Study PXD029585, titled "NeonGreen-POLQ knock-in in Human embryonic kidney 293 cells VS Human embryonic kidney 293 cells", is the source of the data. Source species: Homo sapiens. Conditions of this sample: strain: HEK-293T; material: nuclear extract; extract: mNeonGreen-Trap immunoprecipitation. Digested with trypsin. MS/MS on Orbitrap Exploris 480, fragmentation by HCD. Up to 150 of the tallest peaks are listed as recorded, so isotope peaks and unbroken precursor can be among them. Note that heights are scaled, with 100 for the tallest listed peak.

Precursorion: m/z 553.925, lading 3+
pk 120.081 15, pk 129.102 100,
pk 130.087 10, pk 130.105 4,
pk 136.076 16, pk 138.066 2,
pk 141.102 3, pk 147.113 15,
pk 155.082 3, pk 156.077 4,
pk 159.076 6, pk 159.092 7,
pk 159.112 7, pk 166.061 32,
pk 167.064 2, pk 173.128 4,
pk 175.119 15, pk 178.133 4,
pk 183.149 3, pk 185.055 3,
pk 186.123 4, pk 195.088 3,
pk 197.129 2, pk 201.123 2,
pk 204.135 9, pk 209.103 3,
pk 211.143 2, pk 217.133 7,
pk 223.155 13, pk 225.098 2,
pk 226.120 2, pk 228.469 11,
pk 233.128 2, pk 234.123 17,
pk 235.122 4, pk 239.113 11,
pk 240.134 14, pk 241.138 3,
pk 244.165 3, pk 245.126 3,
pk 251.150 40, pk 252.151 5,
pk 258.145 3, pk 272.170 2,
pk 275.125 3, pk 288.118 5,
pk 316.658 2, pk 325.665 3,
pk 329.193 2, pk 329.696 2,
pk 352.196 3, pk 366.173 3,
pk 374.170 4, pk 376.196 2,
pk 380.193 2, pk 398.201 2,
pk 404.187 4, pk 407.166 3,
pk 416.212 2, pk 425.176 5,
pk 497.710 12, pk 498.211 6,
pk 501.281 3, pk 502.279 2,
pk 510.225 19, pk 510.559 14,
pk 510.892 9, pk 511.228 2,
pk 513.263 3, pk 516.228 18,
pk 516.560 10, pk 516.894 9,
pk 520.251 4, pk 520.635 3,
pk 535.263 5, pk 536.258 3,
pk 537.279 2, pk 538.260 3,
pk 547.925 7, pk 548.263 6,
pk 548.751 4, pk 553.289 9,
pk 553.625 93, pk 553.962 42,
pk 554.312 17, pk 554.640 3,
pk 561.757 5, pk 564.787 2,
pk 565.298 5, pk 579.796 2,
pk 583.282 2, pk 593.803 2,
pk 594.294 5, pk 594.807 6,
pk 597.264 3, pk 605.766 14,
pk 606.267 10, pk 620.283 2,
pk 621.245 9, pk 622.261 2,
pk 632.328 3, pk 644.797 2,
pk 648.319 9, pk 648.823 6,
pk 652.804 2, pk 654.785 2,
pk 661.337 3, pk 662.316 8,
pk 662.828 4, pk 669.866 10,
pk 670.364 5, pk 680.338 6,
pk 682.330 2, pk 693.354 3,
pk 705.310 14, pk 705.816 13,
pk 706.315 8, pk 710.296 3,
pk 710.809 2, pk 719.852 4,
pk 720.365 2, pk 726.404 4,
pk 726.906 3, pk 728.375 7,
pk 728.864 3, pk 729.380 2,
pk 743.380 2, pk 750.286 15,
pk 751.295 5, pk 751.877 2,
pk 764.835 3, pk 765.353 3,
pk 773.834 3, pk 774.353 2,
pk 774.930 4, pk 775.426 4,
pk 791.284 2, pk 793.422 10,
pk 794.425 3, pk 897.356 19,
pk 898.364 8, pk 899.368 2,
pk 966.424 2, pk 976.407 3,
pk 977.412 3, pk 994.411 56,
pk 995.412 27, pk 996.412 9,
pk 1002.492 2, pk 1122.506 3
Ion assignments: {"175.119": "y1", "897.356": "y8", "994.411": "y9", "497.710": "y9^2", "1122.506": "y10", "561.757": "y10^2", "654.785": "y12^2", "705.310": "y13^2", "773.834": "y14^2", "516.228": "y14^3", "251.150": "b2", "352.196": "b3", "538.260": "b5", "764.835": "y14-H2O^2", "520.251": "b5-H2O", "223.155": "a2", "547.925": "precursor-H2O^3", "288.118": "internal-TGE", "416.212": "internal-TGEK", "425.176": "internal-HTGE", "252.151": "b2 isotope", "498.211": "y9^2 isotope", "516.560": "y14^3 isotope", "516.894": "y14^3 2nd isotope", "548.263": "precursor-H2O^3 isotope", "705.816": "y13^2 isotope", "706.315": "y13^2 2nd isotope", "898.364": "y8 isotope", "899.368": "y8 2nd isotope", "995.412": "y9 isotope", "996.412": "y9 2nd isotope"}
Interpretation: IHTGEKPHQCGHCGR
P(correct): 0.99
Modified residues: none; Intensity explained: 29%; Backbone bonds with an ion: 7 of 14; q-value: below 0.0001; Species: Homo sapiens; Order taken from the database: G4-E5, H8-G14